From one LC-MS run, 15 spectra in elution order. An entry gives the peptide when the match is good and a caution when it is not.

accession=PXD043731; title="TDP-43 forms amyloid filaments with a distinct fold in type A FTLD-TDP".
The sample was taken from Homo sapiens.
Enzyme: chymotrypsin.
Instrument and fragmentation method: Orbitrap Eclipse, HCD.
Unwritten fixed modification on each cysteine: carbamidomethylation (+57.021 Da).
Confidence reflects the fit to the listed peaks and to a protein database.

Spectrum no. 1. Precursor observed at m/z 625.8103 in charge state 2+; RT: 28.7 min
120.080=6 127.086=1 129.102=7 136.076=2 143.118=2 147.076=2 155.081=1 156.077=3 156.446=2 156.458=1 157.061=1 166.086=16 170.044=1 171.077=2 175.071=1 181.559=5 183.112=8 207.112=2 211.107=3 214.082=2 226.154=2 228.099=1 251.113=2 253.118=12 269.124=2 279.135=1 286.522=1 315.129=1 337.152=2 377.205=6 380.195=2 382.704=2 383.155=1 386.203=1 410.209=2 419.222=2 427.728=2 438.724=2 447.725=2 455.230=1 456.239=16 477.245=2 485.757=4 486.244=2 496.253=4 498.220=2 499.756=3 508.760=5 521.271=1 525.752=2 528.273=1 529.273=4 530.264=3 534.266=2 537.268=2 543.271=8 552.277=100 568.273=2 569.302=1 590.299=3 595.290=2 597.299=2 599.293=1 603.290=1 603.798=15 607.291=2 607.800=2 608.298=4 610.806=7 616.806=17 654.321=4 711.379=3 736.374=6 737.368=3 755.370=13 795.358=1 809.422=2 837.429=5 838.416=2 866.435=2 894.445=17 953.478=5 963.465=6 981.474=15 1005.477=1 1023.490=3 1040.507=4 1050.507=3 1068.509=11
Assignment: (pyro)-QVERTRTGSSF 99%
Molecular formula: C52H83N17O19
Precursor error: +0.7 ppm
Species: Homo sapiens
Explained peaks:
120.080  imm. F
147.076  internal-SS-CO
157.061  internal-SS-H2O
166.086  y1
175.071  internal-SS
183.112  a2
211.107  b2
253.118  y2
377.205  b6²⁺
427.728  b7²⁺
447.725  b8-NH3²⁺
456.239  b8²⁺
496.253  b4
498.220  y5
499.756  b9²⁺
534.266  b10-H2O²⁺
543.271  b10²⁺
569.302  a5
597.299  b5
616.806  precursor-H2O²⁺
654.321  y6
736.374  b6-NH3
737.368  y7-H2O
755.370  y7
837.429  b7-NH3
894.445  b8-NH3
981.474  b9-NH3
1023.490  y9-NH3
1040.507  y9
1068.509  b10-NH3

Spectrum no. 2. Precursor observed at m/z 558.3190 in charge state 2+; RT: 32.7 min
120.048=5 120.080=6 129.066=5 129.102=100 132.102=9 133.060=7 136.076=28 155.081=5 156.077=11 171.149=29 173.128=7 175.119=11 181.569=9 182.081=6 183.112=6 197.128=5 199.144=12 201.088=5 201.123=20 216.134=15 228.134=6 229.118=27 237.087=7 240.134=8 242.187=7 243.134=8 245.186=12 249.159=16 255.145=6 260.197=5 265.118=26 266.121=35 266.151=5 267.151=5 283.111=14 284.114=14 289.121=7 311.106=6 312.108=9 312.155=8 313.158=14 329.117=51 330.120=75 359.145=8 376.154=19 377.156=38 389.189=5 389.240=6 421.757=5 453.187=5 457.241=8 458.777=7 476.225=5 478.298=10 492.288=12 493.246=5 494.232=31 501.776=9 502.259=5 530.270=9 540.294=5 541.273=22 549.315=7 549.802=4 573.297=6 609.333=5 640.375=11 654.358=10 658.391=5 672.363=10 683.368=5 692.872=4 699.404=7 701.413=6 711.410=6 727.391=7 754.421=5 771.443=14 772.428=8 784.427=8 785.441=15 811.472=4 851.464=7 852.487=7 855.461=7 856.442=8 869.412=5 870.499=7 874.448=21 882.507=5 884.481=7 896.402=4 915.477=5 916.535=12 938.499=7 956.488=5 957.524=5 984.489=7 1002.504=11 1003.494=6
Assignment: LKAEVADEKL 65%; else something unlisted 35%
Explained peaks:
132.102  y1
242.187  b2
260.197  y2
389.240  y3
501.776  y9²⁺
549.315  precursor-H2O²⁺
549.802  precursor-NH3²⁺
699.404  a7
727.391  b7
856.442  b8
874.448  y8

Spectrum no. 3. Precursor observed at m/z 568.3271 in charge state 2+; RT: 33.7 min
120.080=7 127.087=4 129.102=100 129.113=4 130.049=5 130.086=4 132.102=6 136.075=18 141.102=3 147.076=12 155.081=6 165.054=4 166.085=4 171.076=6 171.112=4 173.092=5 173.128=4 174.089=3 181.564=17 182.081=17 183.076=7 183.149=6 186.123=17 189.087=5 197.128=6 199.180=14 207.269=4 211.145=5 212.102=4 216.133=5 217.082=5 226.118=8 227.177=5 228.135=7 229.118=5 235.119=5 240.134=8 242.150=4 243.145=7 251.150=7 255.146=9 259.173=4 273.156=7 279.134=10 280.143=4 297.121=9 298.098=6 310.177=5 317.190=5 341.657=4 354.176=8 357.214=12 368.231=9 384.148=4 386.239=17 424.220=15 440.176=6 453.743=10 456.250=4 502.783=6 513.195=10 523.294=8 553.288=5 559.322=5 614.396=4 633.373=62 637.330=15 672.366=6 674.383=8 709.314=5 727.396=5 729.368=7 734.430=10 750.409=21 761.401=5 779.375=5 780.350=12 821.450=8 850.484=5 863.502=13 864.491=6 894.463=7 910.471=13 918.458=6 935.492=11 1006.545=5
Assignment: GSKIINVGGKY 99%
Molecular formula: C51H86N14O15
Precursor error: -0.1 ppm
Species: Homo sapiens
Explained peaks:
136.075  imm. Y
182.081  y1
243.145  internal-GGK
255.146  b3-H2O
273.156  b3
310.177  y2
368.231  b4-H2O
386.239  b4
424.220  y4
523.294  y5
559.322  precursor-H2O²⁺
637.330  y6
750.409  y7
863.502  y8

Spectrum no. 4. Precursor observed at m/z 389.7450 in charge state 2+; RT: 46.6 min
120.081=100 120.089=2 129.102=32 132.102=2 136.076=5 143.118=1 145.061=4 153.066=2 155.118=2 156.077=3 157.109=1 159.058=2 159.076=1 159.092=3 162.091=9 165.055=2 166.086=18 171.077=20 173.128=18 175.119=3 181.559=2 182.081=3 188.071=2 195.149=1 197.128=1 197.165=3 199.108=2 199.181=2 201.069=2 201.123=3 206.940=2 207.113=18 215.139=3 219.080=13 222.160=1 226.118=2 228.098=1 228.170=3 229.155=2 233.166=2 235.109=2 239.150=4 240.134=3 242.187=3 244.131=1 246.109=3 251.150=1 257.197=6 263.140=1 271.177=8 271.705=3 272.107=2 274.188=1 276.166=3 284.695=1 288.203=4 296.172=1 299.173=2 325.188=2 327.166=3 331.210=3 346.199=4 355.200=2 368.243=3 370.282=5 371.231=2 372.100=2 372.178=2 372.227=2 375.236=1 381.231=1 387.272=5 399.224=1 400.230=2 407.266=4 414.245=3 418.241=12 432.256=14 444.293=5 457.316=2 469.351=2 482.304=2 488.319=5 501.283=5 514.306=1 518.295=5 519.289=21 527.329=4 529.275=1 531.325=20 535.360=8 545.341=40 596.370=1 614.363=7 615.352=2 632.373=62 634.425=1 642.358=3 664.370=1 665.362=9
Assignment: not identified

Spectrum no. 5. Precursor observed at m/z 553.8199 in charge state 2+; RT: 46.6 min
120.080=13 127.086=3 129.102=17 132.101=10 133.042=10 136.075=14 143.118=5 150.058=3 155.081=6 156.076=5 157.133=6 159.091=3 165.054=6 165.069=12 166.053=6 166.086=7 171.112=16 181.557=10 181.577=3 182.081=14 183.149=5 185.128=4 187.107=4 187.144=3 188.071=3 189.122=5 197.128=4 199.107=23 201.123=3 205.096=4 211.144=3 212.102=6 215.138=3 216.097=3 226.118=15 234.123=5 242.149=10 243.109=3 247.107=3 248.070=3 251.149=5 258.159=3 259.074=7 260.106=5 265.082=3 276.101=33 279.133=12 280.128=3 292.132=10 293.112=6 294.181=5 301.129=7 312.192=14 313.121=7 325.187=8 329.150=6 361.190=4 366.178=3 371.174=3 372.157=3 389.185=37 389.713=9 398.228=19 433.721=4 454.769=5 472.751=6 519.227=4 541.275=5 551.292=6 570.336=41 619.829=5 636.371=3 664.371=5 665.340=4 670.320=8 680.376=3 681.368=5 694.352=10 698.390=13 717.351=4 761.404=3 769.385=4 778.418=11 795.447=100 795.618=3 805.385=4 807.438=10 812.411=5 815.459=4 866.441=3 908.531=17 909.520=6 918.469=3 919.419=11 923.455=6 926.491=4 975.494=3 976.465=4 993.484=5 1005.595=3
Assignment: TPLPQPNRAL 98%
Molecular formula: C49H83N15O14
Precursor error: +0.8 ppm
Species: Homo sapiens
Explained peaks:
132.101  y1
171.112  a2
185.128  y2-H2O
199.107  b2
294.181  b3-H2O
312.192  b3
389.713  y7-NH3²⁺
398.228  y7²⁺
454.769  y8²⁺
570.336  y5
681.368  y6-NH3
698.390  y6
778.418  y7-NH3
795.447  y7
908.531  y8

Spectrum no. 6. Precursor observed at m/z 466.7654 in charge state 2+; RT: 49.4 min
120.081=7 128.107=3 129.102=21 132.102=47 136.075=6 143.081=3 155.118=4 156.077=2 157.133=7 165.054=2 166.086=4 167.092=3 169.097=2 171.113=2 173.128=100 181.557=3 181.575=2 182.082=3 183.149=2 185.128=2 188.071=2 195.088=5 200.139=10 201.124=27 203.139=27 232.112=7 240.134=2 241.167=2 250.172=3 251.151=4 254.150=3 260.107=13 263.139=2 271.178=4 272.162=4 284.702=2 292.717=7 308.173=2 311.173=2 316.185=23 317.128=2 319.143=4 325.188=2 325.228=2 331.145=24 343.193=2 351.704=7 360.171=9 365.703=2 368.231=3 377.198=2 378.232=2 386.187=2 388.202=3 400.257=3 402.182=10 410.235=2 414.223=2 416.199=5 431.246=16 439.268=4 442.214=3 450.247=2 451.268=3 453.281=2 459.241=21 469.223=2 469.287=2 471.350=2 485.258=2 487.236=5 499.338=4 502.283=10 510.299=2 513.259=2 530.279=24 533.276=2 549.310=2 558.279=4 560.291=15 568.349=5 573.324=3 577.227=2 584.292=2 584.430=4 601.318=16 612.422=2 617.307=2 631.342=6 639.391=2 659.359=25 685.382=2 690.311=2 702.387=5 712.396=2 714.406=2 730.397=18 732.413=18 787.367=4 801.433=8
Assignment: SIAKCVAAL 95%
Molecular formula: C40H73N11O12S
Precursor error: +0.2 ppm
Species: Homo sapiens
Explained peaks:
132.102  y1
143.081  internal-AA
171.113  internal-VA
173.128  a2
185.128  y2-H2O
200.139  internal-AK
201.124  b2
203.139  y2
232.112  internal-CV-CO
254.150  b3-H2O
260.107  internal-CV
272.162  b3
331.145  internal-CVA
360.171  internal-AKC
365.703  b7²⁺
388.202  internal-KCV
400.257  b4
402.182  internal-CVAA
459.241  internal-AKCV
533.276  y5
560.291  b5
659.359  b6
712.396  b7-H2O
730.397  b7
732.413  y7
801.433  b8

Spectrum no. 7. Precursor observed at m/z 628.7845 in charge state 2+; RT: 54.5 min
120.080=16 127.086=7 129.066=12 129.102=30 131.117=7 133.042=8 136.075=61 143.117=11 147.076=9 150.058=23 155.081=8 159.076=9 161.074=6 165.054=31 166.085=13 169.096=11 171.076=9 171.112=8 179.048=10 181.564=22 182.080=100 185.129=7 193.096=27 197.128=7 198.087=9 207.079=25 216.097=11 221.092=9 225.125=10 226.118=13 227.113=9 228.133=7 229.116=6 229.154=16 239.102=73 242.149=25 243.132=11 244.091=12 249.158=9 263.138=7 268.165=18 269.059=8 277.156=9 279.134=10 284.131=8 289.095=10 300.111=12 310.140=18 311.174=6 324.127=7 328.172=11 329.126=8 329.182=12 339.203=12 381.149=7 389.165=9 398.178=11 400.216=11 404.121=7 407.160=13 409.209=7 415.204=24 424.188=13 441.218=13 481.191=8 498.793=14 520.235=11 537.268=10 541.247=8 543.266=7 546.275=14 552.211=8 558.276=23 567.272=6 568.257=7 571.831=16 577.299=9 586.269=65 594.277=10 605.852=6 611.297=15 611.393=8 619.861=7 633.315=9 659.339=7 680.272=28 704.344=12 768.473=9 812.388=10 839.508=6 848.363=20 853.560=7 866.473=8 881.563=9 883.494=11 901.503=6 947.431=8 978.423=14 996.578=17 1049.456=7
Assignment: IYDQCPAVAGY 99%
Molecular formula: C56H81N13O18S
Precursor error: +0.1 ppm
Species: Homo sapiens
Explained peaks:
133.042  imm. C(cam)
136.075  imm. Y
182.080  y1
221.092  y2-H2O
228.133  internal-VAG
239.102  y2
242.149  internal-AVA
249.158  a2
268.165  internal-PAV
277.156  b2
310.140  y3
329.126  internal-CPA
339.203  internal-PAVA
404.121  internal-DQC
407.160  internal-YDQ
409.209  y4
577.299  y6
680.272  b5
848.363  b7
947.431  b8

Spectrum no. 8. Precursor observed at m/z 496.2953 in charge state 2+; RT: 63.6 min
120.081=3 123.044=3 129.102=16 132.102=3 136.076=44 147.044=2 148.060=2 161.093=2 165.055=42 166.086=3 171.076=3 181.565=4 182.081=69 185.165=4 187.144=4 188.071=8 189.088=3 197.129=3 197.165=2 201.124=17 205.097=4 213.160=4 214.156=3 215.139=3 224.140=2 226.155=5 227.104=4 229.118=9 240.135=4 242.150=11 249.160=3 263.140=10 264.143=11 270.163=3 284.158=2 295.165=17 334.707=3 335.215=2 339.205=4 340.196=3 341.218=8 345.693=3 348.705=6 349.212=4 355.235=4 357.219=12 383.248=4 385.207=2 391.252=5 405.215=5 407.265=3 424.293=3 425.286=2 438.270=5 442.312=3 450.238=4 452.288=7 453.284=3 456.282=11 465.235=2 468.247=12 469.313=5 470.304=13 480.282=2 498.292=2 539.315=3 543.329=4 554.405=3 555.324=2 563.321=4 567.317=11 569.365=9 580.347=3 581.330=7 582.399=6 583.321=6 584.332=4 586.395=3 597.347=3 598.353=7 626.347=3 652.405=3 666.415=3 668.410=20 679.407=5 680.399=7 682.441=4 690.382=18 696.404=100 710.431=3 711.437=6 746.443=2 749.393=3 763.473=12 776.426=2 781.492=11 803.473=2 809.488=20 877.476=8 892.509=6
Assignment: VEKVLQLY 98%
Molecular formula: C47H78N10O13
Precursor error: +1.1 ppm
Species: Homo sapiens
Explained peaks:
136.076  imm. Y
182.081  y1
201.124  a2
229.118  b2
295.165  y2
339.205  b3-H2O
341.218  internal-VLQ
349.212  b6²⁺
355.235  internal-LQL
405.215  y3-H2O
438.270  b4-H2O
456.282  b4
469.313  internal-KVLQ
569.365  b5
679.407  b6-H2O
680.399  b6-NH3
746.443  y6-NH3
763.473  y6
892.509  y7

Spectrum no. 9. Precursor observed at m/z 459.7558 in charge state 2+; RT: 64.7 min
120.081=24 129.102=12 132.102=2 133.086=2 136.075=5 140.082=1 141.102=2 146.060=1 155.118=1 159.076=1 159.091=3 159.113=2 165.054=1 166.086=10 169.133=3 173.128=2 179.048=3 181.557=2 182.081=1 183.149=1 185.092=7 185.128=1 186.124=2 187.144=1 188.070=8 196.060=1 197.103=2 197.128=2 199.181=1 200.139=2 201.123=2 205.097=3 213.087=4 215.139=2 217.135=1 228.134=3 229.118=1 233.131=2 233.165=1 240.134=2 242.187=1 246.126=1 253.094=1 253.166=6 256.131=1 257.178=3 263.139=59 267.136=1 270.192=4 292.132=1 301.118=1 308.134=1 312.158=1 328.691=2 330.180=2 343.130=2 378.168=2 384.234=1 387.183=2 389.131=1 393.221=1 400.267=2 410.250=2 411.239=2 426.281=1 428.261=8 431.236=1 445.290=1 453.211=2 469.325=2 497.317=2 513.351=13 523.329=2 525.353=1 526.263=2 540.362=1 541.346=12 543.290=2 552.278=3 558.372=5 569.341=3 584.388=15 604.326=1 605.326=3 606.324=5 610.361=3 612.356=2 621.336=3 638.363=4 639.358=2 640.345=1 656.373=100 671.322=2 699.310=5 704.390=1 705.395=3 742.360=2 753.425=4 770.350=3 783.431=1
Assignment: LRGTIDPF 85%; else something unlisted 15%
Molecular formula: C42H67N11O12
Precursor error: -0.0 ppm
Species: Homo sapiens
Explained peaks:
120.081  imm. F
159.076  internal-GT
166.086  y1
185.092  internal-DP-CO
187.144  internal-TI-CO
197.128  internal-TI-H2O
201.123  internal-ID-CO
213.087  internal-DP
215.139  internal-TI
229.118  internal-ID
253.166  b2-NH3
263.139  y2
270.192  b2
328.691  b6²⁺
378.168  y3
400.267  a4
410.250  b4-H2O
411.239  b4-NH3
428.261  b4
513.351  a5
541.346  b5
638.363  b6-H2O
656.373  b6
753.425  b7

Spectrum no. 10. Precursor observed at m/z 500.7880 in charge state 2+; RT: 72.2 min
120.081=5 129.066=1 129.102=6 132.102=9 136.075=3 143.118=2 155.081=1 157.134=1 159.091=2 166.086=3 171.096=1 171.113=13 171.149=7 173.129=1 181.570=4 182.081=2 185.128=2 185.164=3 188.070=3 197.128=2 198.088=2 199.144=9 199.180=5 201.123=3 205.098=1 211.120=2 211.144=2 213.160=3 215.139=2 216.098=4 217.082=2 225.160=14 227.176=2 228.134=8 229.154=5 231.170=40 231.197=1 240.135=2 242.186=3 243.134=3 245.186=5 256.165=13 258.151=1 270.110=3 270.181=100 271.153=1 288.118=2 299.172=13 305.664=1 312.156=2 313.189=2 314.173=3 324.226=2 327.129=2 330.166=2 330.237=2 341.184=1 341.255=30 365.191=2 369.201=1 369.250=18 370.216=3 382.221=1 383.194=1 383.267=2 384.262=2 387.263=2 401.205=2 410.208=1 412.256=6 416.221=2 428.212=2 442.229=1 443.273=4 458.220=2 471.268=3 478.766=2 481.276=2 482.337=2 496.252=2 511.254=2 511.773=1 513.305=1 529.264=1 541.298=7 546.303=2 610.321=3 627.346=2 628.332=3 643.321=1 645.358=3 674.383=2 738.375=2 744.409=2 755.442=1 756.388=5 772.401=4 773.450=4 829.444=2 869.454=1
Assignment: VQAIESQIL 90%
Molecular formula: C44H77N11O15
Precursor error: +1.4 ppm
Explained peaks:
132.102  y1
227.176  y2-H2O
228.134  b2
245.186  y2
299.172  b3
384.262  a4
412.256  b4
513.305  a5
541.298  b5
610.321  b6-H2O
628.332  b6
738.375  b7-H2O
756.388  b7
773.450  y7

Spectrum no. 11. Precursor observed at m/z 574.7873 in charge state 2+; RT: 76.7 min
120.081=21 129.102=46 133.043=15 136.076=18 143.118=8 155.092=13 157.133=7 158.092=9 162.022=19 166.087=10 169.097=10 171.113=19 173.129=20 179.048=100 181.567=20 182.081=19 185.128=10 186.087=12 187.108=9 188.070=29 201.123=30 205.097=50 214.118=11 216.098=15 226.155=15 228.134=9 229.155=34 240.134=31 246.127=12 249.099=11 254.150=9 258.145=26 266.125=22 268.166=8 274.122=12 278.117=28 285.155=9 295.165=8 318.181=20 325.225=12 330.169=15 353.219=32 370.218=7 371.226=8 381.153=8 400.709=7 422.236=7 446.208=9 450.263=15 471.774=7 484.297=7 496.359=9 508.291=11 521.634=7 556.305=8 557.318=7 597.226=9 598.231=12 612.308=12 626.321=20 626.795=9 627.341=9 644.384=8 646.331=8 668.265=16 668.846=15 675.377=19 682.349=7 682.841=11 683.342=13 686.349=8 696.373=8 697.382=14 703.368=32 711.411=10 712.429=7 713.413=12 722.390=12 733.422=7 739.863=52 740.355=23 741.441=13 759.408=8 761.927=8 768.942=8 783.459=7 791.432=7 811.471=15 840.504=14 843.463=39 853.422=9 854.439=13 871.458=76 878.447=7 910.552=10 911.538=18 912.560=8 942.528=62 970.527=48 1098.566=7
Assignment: no confident match

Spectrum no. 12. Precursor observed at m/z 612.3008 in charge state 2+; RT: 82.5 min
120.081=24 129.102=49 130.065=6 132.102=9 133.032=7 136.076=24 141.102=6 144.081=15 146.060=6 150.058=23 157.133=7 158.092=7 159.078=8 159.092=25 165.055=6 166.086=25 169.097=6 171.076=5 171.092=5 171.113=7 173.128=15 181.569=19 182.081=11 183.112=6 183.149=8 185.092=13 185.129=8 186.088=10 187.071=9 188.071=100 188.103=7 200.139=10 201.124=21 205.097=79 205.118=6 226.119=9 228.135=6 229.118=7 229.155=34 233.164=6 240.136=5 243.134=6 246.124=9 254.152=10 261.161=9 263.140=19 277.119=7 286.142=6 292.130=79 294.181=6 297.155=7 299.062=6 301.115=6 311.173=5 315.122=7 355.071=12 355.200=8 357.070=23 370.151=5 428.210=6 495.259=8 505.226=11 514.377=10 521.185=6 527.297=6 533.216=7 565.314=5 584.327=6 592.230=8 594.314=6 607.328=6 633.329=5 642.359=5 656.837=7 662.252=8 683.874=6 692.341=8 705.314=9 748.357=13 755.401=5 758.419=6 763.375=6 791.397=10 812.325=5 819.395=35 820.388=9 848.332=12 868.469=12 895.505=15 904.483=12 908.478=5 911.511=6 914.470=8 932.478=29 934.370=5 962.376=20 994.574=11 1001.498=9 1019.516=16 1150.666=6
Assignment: KVFEEDALSW 95%
Molecular formula: C57H82N12O18
Precursor error: +0.0 ppm
Species: Homo sapiens
Explained peaks:
120.081  imm. F
159.092  imm. W
205.097  y1
292.130  y2
633.329  b5
748.357  b6
791.397  a7
819.395  b7
904.483  a8
914.470  b8-H2O
932.478  b8
1001.498  b9-H2O
1019.516  b9

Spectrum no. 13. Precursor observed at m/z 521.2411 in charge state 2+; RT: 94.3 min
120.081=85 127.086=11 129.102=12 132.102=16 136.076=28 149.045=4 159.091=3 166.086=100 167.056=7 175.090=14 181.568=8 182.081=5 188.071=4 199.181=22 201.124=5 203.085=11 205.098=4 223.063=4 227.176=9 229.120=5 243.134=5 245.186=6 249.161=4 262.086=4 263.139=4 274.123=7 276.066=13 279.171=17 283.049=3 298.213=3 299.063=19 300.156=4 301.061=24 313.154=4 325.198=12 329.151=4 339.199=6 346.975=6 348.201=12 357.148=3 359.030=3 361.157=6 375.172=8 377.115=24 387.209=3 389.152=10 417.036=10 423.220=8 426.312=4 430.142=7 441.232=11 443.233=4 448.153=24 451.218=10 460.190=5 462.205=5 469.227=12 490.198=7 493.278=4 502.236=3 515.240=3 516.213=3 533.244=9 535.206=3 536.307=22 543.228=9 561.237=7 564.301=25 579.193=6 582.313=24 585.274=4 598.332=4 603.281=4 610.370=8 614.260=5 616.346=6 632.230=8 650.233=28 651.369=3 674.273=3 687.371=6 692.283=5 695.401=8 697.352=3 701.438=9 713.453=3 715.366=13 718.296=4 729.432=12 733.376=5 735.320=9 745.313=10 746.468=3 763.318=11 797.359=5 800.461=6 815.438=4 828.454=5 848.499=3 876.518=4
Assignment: AMATCDIIF 98%
Molecular formula: C45H72N10O14S2
Precursor error: +0.5 ppm
Species: Homo sapiens
Explained peaks:
120.081  imm. F
166.086  y1
175.090  a2
203.085  b2
274.123  b3
279.171  y2
375.172  b4
377.115  internal-TCD
389.152  internal-CDI
448.153  internal-ATCD
490.198  internal-TCDI
502.236  internal-CDII
535.206  b5
650.233  b6
735.320  a7
745.313  b7-H2O
763.318  b7

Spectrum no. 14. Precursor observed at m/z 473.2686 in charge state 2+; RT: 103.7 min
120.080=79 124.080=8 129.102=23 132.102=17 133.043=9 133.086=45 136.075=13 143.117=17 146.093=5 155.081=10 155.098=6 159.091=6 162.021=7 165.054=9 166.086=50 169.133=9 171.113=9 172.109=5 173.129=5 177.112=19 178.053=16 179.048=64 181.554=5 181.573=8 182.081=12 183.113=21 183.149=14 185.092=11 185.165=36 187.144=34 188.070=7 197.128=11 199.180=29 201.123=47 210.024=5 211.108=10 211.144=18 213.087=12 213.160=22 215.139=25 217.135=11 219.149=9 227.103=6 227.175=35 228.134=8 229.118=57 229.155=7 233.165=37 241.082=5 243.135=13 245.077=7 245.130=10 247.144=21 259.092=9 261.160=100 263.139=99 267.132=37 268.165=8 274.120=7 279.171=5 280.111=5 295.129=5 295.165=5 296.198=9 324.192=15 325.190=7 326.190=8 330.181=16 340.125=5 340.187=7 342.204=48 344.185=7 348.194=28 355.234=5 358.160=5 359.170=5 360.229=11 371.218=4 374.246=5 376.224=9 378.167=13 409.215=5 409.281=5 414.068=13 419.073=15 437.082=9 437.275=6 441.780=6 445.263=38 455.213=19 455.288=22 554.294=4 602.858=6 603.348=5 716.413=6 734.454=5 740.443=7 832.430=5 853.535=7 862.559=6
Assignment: EVILIDPF 98%
Molecular formula: C46H72N8O13
Precursor error: +0.8 ppm
Species: Homo sapiens
Explained peaks:
120.080  imm. F
166.086  y1
201.123  a2
211.108  b2-H2O
229.118  b2
245.130  y2-H2O
263.139  y2
324.192  b3-H2O
342.204  b3
378.167  y3
437.275  b4-H2O
455.288  b4

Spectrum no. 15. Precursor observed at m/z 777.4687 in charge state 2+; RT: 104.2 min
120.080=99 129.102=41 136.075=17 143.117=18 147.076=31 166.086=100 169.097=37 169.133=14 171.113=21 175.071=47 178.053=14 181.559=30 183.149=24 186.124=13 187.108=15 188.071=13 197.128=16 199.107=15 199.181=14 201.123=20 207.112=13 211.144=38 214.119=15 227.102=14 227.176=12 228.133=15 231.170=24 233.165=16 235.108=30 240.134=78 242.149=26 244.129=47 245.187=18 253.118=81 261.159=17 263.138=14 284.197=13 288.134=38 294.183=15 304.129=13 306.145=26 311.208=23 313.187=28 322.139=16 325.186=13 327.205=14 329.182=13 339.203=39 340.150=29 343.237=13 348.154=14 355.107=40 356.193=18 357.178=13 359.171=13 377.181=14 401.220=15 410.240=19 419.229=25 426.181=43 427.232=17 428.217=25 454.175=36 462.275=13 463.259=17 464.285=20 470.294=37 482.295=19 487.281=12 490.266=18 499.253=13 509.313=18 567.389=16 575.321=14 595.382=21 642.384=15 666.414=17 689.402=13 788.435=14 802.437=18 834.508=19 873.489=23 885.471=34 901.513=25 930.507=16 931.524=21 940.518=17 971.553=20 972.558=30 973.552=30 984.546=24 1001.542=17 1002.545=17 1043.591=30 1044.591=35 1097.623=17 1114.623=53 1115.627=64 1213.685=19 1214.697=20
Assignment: ASFIAPTILGLPAAVL 80%; else something unlisted 20%
Explained peaks:
120.080  imm. F
231.170  y2
284.197  y3-H2O
288.134  b3-H2O
306.145  b3
401.220  b4-H2O
419.229  b4
470.294  y5
490.266  b5
971.553  b10